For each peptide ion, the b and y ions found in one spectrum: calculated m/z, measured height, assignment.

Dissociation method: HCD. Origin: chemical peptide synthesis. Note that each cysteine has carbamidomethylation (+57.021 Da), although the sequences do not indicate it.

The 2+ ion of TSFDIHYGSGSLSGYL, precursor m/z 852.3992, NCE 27
(132.102 0.18) = y1;
(189.087 0.32) = b2;
(295.165 1.00) = y2;
(336.155 0.02) = b3;
(352.187 0.16) = y3;
(439.219 0.22) = y4;
(451.182 0.26) = b4;
(552.303 0.06) = y5;
(564.266 0.09) = b5;
(576.751 0.15) = b11²⁺;
(633.293 0.07) = b12²⁺;
(676.810 0.14) = b13²⁺;
(701.325 0.33) = b6;
(705.320 0.34) = b14²⁺;
(758.359 0.02) = y14²⁺;
(786.852 0.13) = b15²⁺;
(840.410 0.03) = y9;
(864.389 0.36) = b7;
(921.410 0.12) = b8;
(1003.473 0.04) = y10;
(1008.442 0.14) = b9;
(1065.464 0.11) = b10;
(1140.532 0.11) = y11;
(1152.496 0.42) = b11;
(1253.616 0.08) = y12;
(1265.580 0.36) = b12;
(1352.612 0.33) = b13;
(1368.643 0.06) = y13;
(1409.633 0.82) = b14;
(1515.711 0.06) = y14;
(1572.697 0.08) = b15

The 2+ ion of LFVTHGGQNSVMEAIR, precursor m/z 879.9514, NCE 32
(175.119 0.15) = y1;
(261.160 0.29) = b2;
(359.240 0.07) = y3;
(461.276 0.06) = b4;
(619.323 0.06) = y5;
(649.817 0.52) = y12²⁺;
(655.356 0.06) = b6;
(700.341 0.31) = y13²⁺;
(700.835 0.12) = b13²⁺;
(718.392 0.06) = y6;
(749.875 0.17) = y14²⁺;
(805.424 0.08) = y7;
(823.409 0.05) = y15²⁺;
(919.467 0.08) = y8;
(1047.525 0.09) = y9;
(1104.547 0.23) = y10;
(1161.568 1.00) = y11;
(1298.627 0.36) = y12;
(1399.675 0.24) = y13;
(1400.663 0.06) = b13

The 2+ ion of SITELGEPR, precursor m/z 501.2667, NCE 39
(175.119 1.00) = y1;
(201.123 0.50) = b2;
(272.172 0.73) = y2;
(458.236 0.46) = y4;
(571.320 0.36) = y5;
(700.362 0.19) = y6;
(801.410 0.58) = y7

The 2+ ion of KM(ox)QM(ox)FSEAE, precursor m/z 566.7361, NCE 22
(148.060 0.63) = y1;
(219.098 0.92) = y2;
(276.138 0.04) = b2;
(348.140 0.10) = y3;
(349.654 0.02) = b5²⁺;
(393.170 0.06) = b6²⁺;
(404.196 0.03) = b3;
(435.172 0.13) = y4;
(457.691 0.28) = b7²⁺;
(493.210 0.58) = b8²⁺;
(551.232 0.10) = b4;
(582.241 0.07) = y5;
(698.300 0.29) = b5;
(729.276 0.03) = y6;
(785.332 0.22) = b6;
(857.335 0.09) = y7;
(914.375 1.00) = b7;
(985.412 0.58) = b8

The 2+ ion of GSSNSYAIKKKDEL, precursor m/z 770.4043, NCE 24
(504.266 0.13) = y4;
(582.822 0.22) = b11²⁺;
(632.361 0.18) = y5;
(640.336 0.49) = b12²⁺;
(654.862 0.06) = y11²⁺;
(698.378 0.20) = y12²⁺;
(704.857 1.00) = b13²⁺;
(760.456 0.33) = y6;
(780.352 0.10) = b8;
(873.540 0.15) = y7;
(944.578 0.32) = y8;
(1036.542 0.13) = b10;
(1107.641 0.12) = y9;
(1164.637 0.07) = b11;
(1194.673 0.08) = y10

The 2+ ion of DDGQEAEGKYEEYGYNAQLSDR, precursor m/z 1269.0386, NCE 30
(175.119 0.74) = y1;
(231.061 0.18) = b2;
(288.083 0.12) = b3;
(290.146 0.14) = y2;
(377.178 0.57) = y3;
(416.141 0.38) = b4;
(490.262 0.52) = y4;
(545.184 0.46) = b5;
(616.221 0.52) = b6;
(618.321 0.32) = y5;
(689.358 0.37) = y6;
(745.263 0.29) = b7;
(802.285 0.13) = b8;
(803.401 0.47) = y7;
(868.400 0.08) = y14²⁺;
(896.910 0.30) = y15²⁺;
(930.380 0.13) = b9;
(961.432 0.17) = y16²⁺;
(966.464 0.21) = y8;
(996.950 0.33) = y17²⁺;
(1023.485 1.00) = y9;
(1061.472 0.20) = y18²⁺;
(1093.443 0.35) = b10;
(1154.012 0.60) = y20²⁺;
(1186.549 0.73) = y10;
(1211.525 0.21) = y21²⁺;
(1222.486 0.25) = b11;
(1315.591 0.70) = y11;
(1351.528 0.18) = b12;
(1444.634 0.74) = y12;
(1514.592 0.12) = b13;
(1607.697 0.98) = y13;
(1792.814 0.34) = y15;
(1921.856 0.10) = y16;
(1992.893 0.06) = y17

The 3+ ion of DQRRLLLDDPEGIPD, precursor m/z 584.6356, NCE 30
(134.045 0.01) = y1;
(231.098 1.00) = y2;
(448.277 0.02) = b7²⁺;
(505.791 0.22) = b8²⁺;
(563.304 0.67) = b9²⁺;
(611.831 0.01) = b10²⁺;
(676.352 0.04) = b11²⁺;
(676.856 0.02) = y12²⁺;
(704.863 0.40) = b12²⁺;
(761.405 0.46) = b13²⁺;
(1010.574 0.01) = b8;
(1125.601 0.02) = b9

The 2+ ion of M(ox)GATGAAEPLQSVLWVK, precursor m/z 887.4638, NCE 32
(147.113 0.13) = y1;
(205.064 0.73) = b2;
(246.181 0.12) = y2;
(276.101 0.56) = b3;
(377.149 0.16) = b4;
(432.261 0.25) = y3;
(434.170 0.06) = b5;
(505.208 0.11) = b6;
(535.324 0.04) = y9²⁺;
(545.345 0.29) = y4;
(576.245 0.08) = b7;
(644.413 0.10) = y5;
(705.287 0.15) = b8;
(731.445 0.21) = y6;
(859.504 0.12) = y7;
(972.588 0.04) = y8;
(1069.641 1.00) = y9;
(1198.683 0.36) = y10;
(1269.720 0.40) = y11;
(1340.757 0.21) = y12;
(1397.779 0.33) = y13;
(1498.826 0.24) = y14

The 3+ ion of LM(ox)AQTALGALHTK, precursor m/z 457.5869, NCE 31
(147.113 0.37) = y1;
(248.160 0.13) = y2;
(261.127 0.19) = b2;
(285.174 0.09) = y5²⁺;
(313.685 0.23) = y6²⁺;
(385.219 0.25) = y3;
(460.222 0.09) = b4;
(561.270 0.20) = b5;
(626.362 1.00) = y6;
(632.307 0.20) = b6;
(739.446 0.35) = y7;
(911.531 0.10) = y9

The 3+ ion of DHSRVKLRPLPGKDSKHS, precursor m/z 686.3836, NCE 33
(106.050 0.02) = y1;
(243.109 0.58) = y2;
(253.093 0.04) = b2;
(371.204 0.02) = y3;
(458.236 0.09) = y4;
(496.791 0.17) = b8²⁺;
(601.859 0.03) = b10²⁺;
(742.944 0.12) = b13²⁺;
(800.458 0.35) = b14²⁺;
(843.974 0.05) = b15²⁺;
(855.432 0.04) = y8;
(908.021 1.00) = b16²⁺

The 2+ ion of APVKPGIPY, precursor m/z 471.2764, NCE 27
(169.097 0.06) = b2;
(182.081 0.04) = y1;
(268.166 0.06) = b3;
(279.134 1.00) = y2;
(332.213 0.01) = b7²⁺;
(380.739 0.06) = b8²⁺;
(396.261 0.09) = b4;
(435.758 0.39) = y8²⁺;
(546.292 0.04) = y5;
(663.419 0.81) = b7;
(674.387 0.08) = y6;
(773.456 0.15) = y7;
(870.508 0.04) = y8

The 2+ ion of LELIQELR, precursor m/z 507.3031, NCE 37
(175.119 0.27) = y1;
(243.134 0.88) = b2;
(273.156 0.01) = y4²⁺;
(288.203 0.18) = y2;
(329.698 0.02) = y5²⁺;
(356.218 0.11) = b3;
(417.246 0.13) = y3;
(545.304 0.68) = y4;
(597.361 0.01) = b5;
(658.388 0.63) = y5;
(771.472 1.00) = y6;
(900.515 0.29) = y7